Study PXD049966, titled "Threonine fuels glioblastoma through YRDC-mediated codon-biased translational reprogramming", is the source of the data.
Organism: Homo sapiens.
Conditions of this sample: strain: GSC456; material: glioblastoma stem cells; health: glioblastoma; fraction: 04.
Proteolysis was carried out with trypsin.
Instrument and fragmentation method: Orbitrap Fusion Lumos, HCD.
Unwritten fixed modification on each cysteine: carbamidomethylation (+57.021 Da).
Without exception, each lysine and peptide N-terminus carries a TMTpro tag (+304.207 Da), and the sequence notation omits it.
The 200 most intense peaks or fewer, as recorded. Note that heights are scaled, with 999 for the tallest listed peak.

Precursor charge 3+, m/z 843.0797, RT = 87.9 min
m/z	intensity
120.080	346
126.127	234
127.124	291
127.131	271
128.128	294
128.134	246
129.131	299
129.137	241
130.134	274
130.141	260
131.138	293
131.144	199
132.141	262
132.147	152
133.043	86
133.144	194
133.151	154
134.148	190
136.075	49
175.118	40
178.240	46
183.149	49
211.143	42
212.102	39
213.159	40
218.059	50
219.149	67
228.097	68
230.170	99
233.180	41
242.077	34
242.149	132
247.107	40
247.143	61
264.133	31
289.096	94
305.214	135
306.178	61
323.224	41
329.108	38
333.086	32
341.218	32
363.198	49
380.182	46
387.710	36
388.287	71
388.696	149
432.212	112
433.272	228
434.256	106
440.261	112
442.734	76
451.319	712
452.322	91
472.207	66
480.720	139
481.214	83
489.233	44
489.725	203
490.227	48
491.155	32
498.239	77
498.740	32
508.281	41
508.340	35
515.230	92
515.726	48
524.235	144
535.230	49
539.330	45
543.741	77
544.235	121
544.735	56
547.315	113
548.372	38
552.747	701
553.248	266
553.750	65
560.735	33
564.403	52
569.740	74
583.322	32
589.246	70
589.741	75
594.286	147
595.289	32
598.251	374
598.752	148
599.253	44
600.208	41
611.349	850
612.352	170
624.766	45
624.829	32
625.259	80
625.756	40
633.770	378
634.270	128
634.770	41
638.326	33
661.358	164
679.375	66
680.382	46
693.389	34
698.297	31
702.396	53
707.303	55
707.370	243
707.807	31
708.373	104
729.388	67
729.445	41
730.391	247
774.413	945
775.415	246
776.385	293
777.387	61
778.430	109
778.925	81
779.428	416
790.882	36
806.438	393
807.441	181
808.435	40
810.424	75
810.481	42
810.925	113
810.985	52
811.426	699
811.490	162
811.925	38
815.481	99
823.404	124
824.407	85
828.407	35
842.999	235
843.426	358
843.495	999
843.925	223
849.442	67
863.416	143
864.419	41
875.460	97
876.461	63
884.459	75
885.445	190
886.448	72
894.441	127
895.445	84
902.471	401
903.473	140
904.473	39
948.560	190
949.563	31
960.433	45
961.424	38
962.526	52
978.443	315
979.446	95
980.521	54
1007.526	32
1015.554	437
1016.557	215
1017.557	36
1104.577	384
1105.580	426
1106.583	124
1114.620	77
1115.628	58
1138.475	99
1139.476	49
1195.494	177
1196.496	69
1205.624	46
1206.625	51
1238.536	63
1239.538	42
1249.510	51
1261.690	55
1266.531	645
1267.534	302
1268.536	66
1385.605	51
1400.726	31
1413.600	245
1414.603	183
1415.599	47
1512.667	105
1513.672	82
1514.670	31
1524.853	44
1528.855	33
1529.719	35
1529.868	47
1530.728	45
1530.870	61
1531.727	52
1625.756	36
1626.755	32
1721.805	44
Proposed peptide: QNNDSDCGAFVLQYCK
Certainty: 99%
Other candidates: none found
Formula: C95[13C]14H169N25[15N]4O35S2
Calculated mass: 2526.2128 Da
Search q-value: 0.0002
Source protein: Sentrin-specific protease 3 (SENP3, Q9H4L4)
Protein positions: 526-541
Observed mass: 2526.217 Da
Residues the ladder does not order: none
Annotation:
m/z 774.413: y3
m/z 611.349: y2
m/z 451.319: y1
m/z 1266.531: b9
m/z 1015.554: y5
m/z 902.471: y4
m/z 120.080: F immonium
m/z 978.443: b6
m/z 1267.534: b9 iso1
m/z 129.131: reporter ion
m/z 128.128: reporter ion
m/z 776.385: b4
m/z 131.138: reporter ion
m/z 127.124: reporter ion
m/z 130.134: reporter ion
m/z 127.131: reporter ion
m/z 132.141: reporter ion
m/z 130.141: reporter ion
m/z 775.415: y3 iso1
m/z 128.134: reporter ion
m/z 1413.600: b10
m/z 129.137: reporter ion
m/z 126.127: reporter ion
m/z 433.272: b1
m/z 1016.557: y5 iso1
m/z 131.144: reporter ion
m/z 133.144: reporter ion
m/z 885.445: y4-NH3
m/z 134.148: reporter ion
m/z 1414.603: b10 iso1
m/z 1195.494: b8
m/z 612.352: y2 iso1
m/z 661.358: b3
m/z 133.151: reporter ion
m/z 132.147: reporter ion
m/z 863.416: b5
m/z 903.473: y4 iso1
m/z 305.214: intact tag
m/z 242.149: int. LQ
m/z 547.315: b2
m/z 1512.667: b11
m/z 1138.475: b7
m/z 979.446: b6 iso1
m/z 289.096: int. CGA
m/z 452.322: y1 iso1
m/z 133.043: C(cam) immonium
m/z 1513.672: b11 iso1
m/z 1114.620: y6
m/z 884.459: y4-H2O
m/z 886.448: y4-NH3 iso1
m/z 1196.496: b8 iso1
m/z 219.149: int. FV-CO
m/z 1268.536: b9 iso2
m/z 1238.536: a9
m/z 777.387: b4 iso1
m/z 306.178: y2++
m/z 247.143: int. FV
m/z 1115.628: y6 iso1
m/z 1261.690: y7
m/z 1385.605: a10
m/z 1249.510: b9-NH3
m/z 218.059: int. CG
m/z 136.075: Y immonium
m/z 1139.476: b7 iso1
m/z 1415.599: b10 iso2
m/z 960.433: b6-H2O
m/z 1239.538: a9 iso1
m/z 508.281: y5++
m/z 864.419: b5 iso1
m/z 213.159: int. VL
m/z 904.473: y4 iso2
m/z 961.424: b6-NH3
m/z 387.710: y3++
m/z 1017.557: y5 iso2
m/z 1625.756: b12
m/z 1626.755: b12 iso1
m/z 341.218: int. VLQ
m/z 333.086: int. DCG
m/z 1514.670: b11 iso2